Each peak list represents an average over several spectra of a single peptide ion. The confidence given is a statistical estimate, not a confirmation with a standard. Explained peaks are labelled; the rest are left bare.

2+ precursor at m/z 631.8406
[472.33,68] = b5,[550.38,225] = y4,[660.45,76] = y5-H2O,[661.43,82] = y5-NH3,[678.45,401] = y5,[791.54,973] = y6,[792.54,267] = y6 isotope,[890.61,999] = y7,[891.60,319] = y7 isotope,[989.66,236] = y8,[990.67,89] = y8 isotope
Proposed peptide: DGTVVLQFEVR
Confidence: 99%
Modifications: none; Monoisotopic mass: 1261.6667 Da; Bonds covered: 5 of 10; Order not fixed by the main ion series: D1-T3, F8-R11

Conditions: The specimen is from Zea mays. Ion dissociation was performed by HCD. Fragment masses are of low resolution, good to about 0.5 m/z.